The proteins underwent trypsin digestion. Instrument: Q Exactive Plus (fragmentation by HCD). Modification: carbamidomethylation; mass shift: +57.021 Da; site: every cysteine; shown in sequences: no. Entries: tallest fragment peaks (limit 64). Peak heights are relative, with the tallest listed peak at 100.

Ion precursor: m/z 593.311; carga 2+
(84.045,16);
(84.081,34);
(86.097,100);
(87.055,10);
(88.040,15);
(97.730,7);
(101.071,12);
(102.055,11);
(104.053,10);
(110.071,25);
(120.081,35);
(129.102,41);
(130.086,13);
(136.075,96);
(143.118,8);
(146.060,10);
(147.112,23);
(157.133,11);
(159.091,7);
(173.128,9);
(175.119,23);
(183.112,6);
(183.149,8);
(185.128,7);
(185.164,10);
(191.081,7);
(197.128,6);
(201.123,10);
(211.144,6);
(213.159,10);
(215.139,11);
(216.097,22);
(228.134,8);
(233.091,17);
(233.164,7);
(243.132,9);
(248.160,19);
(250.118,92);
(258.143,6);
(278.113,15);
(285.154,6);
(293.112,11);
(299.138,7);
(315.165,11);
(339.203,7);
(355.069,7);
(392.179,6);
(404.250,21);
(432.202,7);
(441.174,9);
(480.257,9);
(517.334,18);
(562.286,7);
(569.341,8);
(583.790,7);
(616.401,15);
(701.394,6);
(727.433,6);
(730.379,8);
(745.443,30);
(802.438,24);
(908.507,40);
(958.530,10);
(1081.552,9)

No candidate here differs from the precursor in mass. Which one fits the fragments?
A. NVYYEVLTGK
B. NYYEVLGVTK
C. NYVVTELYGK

B
Totals of matched b and y ions: 2 for A, 9 for B and 3 for C.

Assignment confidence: 0.99
Marked peaks: 84.05: immonium E-H2O | 84.08: immonium K-NH3 | 86.10: immonium L/I | 87.06: a1 | 102.06: immonium E | 129.10: y1-H2O | 130.09: y1-NH3 | 136.08: immonium Y | 147.11: y1 | 173.13: VT-CO internal | 183.11: VT-H2O internal | 185.16: VL-CO internal | 201.12: VT internal | 213.16: VL internal | 248.16: y2 | 250.12: a2 | 258.14: GVT internal | 278.11: b2 | 293.11: YE internal | 392.18: YEV internal | 404.25: y4 | 441.17: b3 | 517.33: y5 | 616.40: y6 | 727.43: y7-H2O | 745.44: y7 | 908.51: y8
Probable second peptide in the scan: LNGVTLNLEGR, 2+, precursor 593.33. Ions: 175.12: y1 | 228.13: b2 | 285.15: b3 | 701.39: y6 | 802.44: y7 | 958.53: y9